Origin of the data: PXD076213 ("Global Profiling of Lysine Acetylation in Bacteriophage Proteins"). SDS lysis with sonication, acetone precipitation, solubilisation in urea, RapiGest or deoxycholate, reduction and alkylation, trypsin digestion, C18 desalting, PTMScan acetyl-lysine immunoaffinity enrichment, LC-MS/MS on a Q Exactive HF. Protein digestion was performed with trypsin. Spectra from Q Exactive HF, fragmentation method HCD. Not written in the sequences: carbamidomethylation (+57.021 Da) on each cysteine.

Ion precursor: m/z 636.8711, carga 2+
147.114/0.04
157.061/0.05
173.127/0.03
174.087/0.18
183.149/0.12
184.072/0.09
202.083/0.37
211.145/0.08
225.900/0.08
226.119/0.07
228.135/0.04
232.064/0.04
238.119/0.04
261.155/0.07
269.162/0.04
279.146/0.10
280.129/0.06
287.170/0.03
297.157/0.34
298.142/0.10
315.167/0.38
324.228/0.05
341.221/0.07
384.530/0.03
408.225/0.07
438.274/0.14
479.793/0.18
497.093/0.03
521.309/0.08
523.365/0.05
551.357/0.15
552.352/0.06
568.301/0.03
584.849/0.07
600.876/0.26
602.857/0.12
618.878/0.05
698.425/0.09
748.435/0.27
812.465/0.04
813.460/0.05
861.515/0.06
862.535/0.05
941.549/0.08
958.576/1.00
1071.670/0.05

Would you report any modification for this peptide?
No.

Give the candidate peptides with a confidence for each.
NSLPIINIFNK
Certainty: 99%

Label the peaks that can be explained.
ion	m/z
y1	147.114
a2	174.087
LP-CO internal	183.149
b2-H2O	184.072
b2	202.083
LP internal	211.145
IN internal	228.135
y2	261.155
a3	287.170
b3-H2O	297.157
b3-NH3	298.142
b3	315.167
LPI internal	324.228
IIN internal	341.221
y3	408.225
PIIN internal	438.274
y8(2+)	479.793
y4	521.309
PIINI internal	551.357
PIINIF internal	698.425
y6	748.435
y7	861.515
y8-NH3	941.549
y8	958.576
y9	1071.670

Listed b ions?
b2 and b3.